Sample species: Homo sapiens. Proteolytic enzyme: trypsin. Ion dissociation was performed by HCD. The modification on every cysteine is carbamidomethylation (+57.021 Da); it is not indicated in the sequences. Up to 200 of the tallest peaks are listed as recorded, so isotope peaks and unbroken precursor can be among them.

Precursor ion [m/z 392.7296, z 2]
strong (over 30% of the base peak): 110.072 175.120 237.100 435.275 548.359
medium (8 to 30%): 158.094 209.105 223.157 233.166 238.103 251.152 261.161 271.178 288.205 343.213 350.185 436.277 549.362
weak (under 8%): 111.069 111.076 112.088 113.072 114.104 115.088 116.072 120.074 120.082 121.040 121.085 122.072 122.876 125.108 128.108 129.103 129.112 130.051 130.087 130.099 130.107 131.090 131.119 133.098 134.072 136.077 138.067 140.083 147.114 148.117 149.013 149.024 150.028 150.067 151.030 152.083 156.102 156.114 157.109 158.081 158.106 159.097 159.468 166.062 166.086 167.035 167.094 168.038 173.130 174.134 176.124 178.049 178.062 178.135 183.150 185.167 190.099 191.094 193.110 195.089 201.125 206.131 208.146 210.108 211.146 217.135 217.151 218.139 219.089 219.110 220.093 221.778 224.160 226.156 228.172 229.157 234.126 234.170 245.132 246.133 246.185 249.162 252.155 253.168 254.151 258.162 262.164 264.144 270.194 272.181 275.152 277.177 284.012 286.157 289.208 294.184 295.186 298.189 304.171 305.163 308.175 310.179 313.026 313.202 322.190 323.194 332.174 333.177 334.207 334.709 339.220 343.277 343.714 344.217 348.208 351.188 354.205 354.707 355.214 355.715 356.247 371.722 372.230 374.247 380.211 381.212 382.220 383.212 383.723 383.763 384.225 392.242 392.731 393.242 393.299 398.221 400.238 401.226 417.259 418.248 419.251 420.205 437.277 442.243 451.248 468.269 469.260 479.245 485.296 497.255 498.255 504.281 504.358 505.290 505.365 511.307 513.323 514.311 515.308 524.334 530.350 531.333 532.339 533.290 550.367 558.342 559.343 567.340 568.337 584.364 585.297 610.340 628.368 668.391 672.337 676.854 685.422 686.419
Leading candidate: [+42.0106]-GHLFLR, 0.98
PTMs: acetylation on the N-terminus | Theoretical neutral mass: 783.4392 Da | Mass error: +7.0 ppm | Share of listed intensity explained: 84% | Precursor neutral mass: 783.445 Da | Stretches of unproven order: none
Identified fragments: y1 = 175.120, y2 = 288.205, y3 = 435.275, y4 = 548.359, y5 = 685.422, y5 2+ = 343.213, b2 = 237.100, b3 = 350.185, b4 = 497.255, b5 = 610.340, y1-H2O = 157.109, y1-NH3 = 158.094, y2-H2O = 270.194, y2-NH3 = 271.178, y3-NH3 = 418.248, y4-H2O = 530.350, y4-NH3 = 531.333, y5-NH3 = 668.391, b2-H2O = 219.089, b3-H2O = 332.174, b4-H2O = 479.245, a2 = 209.105, a3 = 322.190, a4 = 469.260, p-H2O 2+ = 383.723, p 2+ = 392.731, int(HL-CO) = 223.157, int(LF-CO) = 233.166, int(HL) = 251.152, int(LF) = 261.161, int(LFL) = 374.247, int(HLF) = 398.221, int(HLFL) = 511.307, imm H = 110.072, imm R-NH3 = 112.088, imm F = 120.082, imm H isotope = 111.076, imm F isotope = 121.085, y1-NH3 isotope = 159.097, y1 isotope = 176.124, a2 isotope = 210.108, b2-H2O isotope = 220.093, int(HL-CO) isotope = 224.160, int(LF-CO) isotope = 234.170, b2 isotope = 238.103, int(HL) isotope = 252.155, int(LF) isotope = 262.164, y2-NH3 isotope = 272.181, y2 isotope = 289.208, a3 isotope = 323.194, b3-H2O isotope = 333.177, y5 2+ isotope = 343.714, y5 2+ 2nd isotope = 344.217, b3 isotope = 351.188, p-H2O 2+ isotope = 384.225, y3-NH3 isotope = 419.251, y3 isotope = 436.277, y3 2nd isotope = 437.277, b4 isotope = 498.255, y4-NH3 isotope = 532.339, y4 isotope = 549.362, y4 2nd isotope = 550.367, y5 isotope = 686.419